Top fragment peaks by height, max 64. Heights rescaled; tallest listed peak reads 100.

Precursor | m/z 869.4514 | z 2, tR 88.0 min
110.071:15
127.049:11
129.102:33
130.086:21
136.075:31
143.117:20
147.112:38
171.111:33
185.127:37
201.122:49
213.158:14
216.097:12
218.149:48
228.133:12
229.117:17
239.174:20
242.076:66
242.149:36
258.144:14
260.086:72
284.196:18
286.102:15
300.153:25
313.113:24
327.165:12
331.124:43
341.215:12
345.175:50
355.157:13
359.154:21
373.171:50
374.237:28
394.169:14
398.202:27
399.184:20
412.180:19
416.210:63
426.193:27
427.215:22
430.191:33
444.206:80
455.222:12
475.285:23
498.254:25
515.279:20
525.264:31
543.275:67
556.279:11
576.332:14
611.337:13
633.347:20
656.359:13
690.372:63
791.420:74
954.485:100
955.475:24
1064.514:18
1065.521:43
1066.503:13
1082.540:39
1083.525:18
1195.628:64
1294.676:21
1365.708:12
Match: GSDIAVLQYTGGTTGVAK
Posterior probability: 0.99
Not ruled out: none close
Formula: C75H124N20O27; Precursor mass error: -3.6 ppm; Cleavages seen: 14 of 17
Assigned peaks:
m/z 147.11: y1+
m/z 218.15: y2+
m/z 374.24: y4+
m/z 475.29: y5+
m/z 576.33: y6+
m/z 633.35: y7+
m/z 690.37: y8+
m/z 791.42: y9+
m/z 954.49: y10+
m/z 1082.54: y11+
m/z 1195.63: y12+
m/z 260.09: b3+
m/z 373.17: b4+
m/z 444.21: b5+
m/z 543.28: b6+
m/z 656.36: b7+
m/z 129.10: y1-H2O+
m/z 130.09: y1-NH3+
m/z 201.12: y2-NH3+
m/z 1065.52: y11-NH3+
m/z 127.05: b2-H2O+
m/z 242.08: b3-H2O+
m/z 355.16: b4-H2O+
m/z 426.19: b5-H2O+
m/z 525.26: b6-H2O+
m/z 345.18: a4+
m/z 416.21: a5+
m/z 515.28: a6+
m/z 143.12: AV-CO internal
m/z 171.11: AV internal
m/z 185.13: IA internal
m/z 213.16: VL internal
m/z 216.10: TGG internal
m/z 228.13: GVA internal
m/z 229.12: DI internal
m/z 242.15: LQ internal
m/z 258.14: TGV internal
m/z 284.20: IAV internal
m/z 300.15: DIA internal
m/z 341.22: VLQ internal
m/z 136.08: Imm-Y

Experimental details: Protease used: trypsin. Mass spectrometer: Q Exactive. Fragmentation method: HCD.